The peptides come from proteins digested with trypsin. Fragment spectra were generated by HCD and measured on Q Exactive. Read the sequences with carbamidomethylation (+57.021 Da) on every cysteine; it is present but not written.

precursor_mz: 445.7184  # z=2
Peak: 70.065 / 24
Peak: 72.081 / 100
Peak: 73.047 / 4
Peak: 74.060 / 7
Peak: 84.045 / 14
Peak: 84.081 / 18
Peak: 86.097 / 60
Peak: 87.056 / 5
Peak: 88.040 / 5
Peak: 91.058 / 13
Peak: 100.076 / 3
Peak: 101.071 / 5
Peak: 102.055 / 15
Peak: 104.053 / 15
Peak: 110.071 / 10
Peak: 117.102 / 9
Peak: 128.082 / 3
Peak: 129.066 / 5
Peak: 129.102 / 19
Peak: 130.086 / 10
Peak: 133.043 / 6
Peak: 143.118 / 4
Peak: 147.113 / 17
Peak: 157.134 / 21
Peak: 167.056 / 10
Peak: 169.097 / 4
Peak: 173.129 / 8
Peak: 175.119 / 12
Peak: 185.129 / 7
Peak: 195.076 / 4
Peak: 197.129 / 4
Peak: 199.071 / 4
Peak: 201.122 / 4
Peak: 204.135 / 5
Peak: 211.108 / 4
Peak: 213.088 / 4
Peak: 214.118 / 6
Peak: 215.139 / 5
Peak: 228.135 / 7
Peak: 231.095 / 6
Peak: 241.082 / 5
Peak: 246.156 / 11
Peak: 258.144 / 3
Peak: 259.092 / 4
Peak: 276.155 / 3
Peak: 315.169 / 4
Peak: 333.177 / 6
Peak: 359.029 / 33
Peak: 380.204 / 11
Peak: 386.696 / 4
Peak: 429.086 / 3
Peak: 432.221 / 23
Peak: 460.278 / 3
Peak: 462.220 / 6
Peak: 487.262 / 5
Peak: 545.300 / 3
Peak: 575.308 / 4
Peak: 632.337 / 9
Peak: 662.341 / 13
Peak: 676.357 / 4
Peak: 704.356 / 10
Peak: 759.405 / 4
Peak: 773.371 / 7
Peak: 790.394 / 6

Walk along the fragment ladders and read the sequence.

Neutral mass 889.422 Da (precursor m/z 445.7184, 2+).

y series, read from the C-terminus, beginning at water plus a proton (19.018):
y1 175.119: +156.101 = R
y2 246.156: +71.037 = A
y? 432.221: +186.065 = a gap that could be W, or A + D, or E + G
y? 545.300: +113.079 = L/I
y? 632.337: +87.037 = S
Between the last y ion and the whole peptide (MH+): 258.09 = a mass that would fit E + E

Sequence with mass gaps: <258.09>SL<186.065>AR. L stands for leucine or isoleucine, which have the same mass.

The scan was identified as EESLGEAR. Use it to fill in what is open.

Gap 258.09 -> EE (258.085)
Gap 186.065 -> GE (186.064)
Its calculated mass is 889.414 Da, and the precursor gives 889.422.

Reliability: 99%
Marked peaks: 84.045 immonium E-H2O, 86.097 immonium L/I, 102.055 a1, 175.119 y1, 231.095 a2, 241.082 b2-H2O, 246.156 y2, 258.144 internal-SLG, 259.092 b2, 432.221 y4, 545.300 y5, 632.337 y6